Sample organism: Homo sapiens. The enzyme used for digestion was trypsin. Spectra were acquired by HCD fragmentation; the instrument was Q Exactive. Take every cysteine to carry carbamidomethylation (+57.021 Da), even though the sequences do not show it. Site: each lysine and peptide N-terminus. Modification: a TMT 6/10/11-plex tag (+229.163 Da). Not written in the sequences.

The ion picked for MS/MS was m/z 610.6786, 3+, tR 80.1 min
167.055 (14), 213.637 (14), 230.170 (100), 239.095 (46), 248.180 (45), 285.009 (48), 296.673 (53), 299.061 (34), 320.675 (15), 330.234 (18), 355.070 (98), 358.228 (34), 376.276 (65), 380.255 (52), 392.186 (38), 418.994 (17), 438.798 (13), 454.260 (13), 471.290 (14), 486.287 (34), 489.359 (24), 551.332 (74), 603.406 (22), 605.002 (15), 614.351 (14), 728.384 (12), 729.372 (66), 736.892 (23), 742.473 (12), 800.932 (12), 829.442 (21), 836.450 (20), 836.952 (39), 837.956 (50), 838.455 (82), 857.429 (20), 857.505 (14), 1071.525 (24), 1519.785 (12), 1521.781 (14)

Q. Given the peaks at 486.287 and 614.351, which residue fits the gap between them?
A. Delta = 128.064; match: glutamine (Q) (residue mass 128.059).

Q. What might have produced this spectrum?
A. QQQDQVDRNIK [0.99]

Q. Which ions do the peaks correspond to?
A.
230.170: cleaved tag
551.332: y7++
729.372: b4
376.276: y1
380.255: y4++
358.228: b1
486.287: b2
489.359: y2
1071.525: b7
603.406: y3
857.429: b5
330.234: a1
605.002: parent-NH3+++
614.351: b3
857.505: y5-NH3
742.473: y4-NH3
728.384: y10-NH3++

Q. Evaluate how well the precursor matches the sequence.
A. The m/z calculates to 610.6793, so the error is -1.2 ppm.